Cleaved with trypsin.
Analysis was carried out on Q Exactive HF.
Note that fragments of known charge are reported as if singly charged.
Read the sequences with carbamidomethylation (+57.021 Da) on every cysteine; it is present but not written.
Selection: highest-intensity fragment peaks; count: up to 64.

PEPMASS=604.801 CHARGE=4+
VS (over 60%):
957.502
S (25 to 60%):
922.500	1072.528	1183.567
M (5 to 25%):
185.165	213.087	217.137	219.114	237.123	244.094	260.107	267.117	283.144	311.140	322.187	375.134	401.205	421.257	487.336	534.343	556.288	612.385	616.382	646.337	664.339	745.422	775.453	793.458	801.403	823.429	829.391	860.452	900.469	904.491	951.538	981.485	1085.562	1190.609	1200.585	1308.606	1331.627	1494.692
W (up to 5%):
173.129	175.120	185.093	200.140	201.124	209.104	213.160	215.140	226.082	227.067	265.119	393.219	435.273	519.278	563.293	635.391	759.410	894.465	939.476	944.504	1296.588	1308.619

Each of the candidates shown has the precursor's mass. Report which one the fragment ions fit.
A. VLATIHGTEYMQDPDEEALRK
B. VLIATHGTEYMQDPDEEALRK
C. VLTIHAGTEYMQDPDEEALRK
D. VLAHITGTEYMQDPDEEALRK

D.

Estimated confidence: 0.99
Fragment matches:
487.336: y4
616.382: y5
745.422: y6
860.452: y7
957.502: y8
1072.528: y9
1200.585: y10
1331.627: y11
1494.692: y12
213.160: b2
421.257: b4
534.343: b5
635.391: b6
793.458: b8
922.500: b9
1085.562: b10
200.140: y3-NH3²⁺
1183.567: y10-NH3
775.453: b8-H2O
904.491: b9-H2O
185.165: a2
185.093: internal DP-CO
209.104: internal AH
213.087: internal DP
215.140: internal IT
244.094: internal QD
260.107: internal MQ
322.187: internal LAH
375.134: internal MQD
435.273: internal LAHI